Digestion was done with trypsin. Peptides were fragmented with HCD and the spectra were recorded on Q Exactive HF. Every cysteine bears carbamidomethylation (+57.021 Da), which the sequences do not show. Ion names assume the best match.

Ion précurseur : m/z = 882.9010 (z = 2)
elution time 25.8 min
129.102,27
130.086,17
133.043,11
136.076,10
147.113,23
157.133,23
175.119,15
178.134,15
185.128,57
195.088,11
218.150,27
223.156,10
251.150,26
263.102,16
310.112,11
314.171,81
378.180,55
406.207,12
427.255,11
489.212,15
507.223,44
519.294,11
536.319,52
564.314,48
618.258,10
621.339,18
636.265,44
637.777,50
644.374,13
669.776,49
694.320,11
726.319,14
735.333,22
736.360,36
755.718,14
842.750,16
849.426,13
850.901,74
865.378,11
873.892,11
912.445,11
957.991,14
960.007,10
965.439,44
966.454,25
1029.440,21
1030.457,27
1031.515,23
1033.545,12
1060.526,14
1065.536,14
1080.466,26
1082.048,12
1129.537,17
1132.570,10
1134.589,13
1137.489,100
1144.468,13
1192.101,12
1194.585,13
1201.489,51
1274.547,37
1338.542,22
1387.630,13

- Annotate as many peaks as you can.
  {"1137.489": "y10-CH4SO", "314.171": "b3", "850.901": "precursor-CH4SO^2", "185.128": "b2", "378.180": "y3", "536.319": "a5", "1201.489": "y10", "637.777": "y11-CH4SO^2", "669.776": "y11^2", "564.314": "b5", "507.223": "y4", "965.439": "y8-CH4SO", "636.265": "y5", "1274.547": "y11-CH4SO", "736.360": "b7", "1030.457": "b9", "129.102": "y1-H2O", "218.150": "y2", "251.150": "internal LH", "1080.466": "y9-CH4SO", "147.113": "y1", "157.133": "a2", "735.333": "y6", "1338.542": "y11", "1029.440": "y8", "621.339": "b6", "1129.537": "b10", "130.086": "y1-NH3", "489.212": "y4-H2O", "726.319": "y12^2", "1065.536": "b10-CH4SO", "1194.585": "b11-CH4SO", "1387.630": "b12", "1144.468": "y9", "694.320": "b12^2", "195.088": "internal HG", "427.255": "b4", "310.112": "internal HGN(+0.98)", "133.043": "imm(C(cam))", "873.892": "precursor-H2O^2", "618.258": "y5-H2O", "223.156": "internal LH-CO"}

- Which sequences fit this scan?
  * LAELHGN(+0.98)M(+15.99)FVEECAK (near certain)

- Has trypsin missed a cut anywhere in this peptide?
  Missed cleavages: none.

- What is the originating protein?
  NAD-dependent protein deacylase sirtuin-6 (SIRT6, Q8N6T7), residues 129 to 143.

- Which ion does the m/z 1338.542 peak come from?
  The ion y11 accounts for m/z 1338.542: the last 11 residues (HGNMFVEECAK), charge 1+.